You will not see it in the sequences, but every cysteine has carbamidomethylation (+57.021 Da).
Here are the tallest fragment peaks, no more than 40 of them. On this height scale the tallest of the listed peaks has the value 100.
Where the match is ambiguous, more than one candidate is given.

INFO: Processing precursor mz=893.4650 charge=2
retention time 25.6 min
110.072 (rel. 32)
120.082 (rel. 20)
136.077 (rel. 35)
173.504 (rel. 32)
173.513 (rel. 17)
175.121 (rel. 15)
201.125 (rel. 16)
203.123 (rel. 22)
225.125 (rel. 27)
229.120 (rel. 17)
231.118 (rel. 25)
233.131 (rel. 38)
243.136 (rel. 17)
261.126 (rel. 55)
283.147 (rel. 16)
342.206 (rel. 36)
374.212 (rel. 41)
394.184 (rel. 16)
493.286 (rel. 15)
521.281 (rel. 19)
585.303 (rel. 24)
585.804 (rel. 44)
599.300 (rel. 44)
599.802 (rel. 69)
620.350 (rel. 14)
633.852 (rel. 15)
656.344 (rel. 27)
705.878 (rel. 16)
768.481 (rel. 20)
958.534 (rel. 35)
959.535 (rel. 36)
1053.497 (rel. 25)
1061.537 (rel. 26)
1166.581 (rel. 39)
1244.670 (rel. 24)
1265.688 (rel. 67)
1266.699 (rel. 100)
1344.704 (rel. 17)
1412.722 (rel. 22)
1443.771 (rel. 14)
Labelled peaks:
- 261.126: b2
- 374.212: b3
- 1166.581: y10
- 233.131: a2
- 136.077: imm(Y)
- 1053.497: y9
- 1412.722: y12
- 120.082: imm(F)
- 521.281: b4
- 493.286: a4
- 620.350: b5
Peptide call: PYLFVLNNDGYTIEK
ID confidence: highly likely
Intensity explained: 27%
Backbone bonds with an ion: 5 of 14
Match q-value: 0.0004
Precursor neutral mass: 1784.915 Da

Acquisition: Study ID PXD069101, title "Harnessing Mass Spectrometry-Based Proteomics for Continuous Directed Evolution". Source species: Saccharomyces cerevisiae. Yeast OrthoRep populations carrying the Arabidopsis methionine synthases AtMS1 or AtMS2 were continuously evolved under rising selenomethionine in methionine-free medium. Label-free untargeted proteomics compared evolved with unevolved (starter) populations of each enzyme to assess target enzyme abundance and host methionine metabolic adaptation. The sample: method: nano C18 LC, Orbitrap Fusion DDA, label-free. Proteins were proteolysed with trypsin. Tandem mass spectra were obtained by HCD.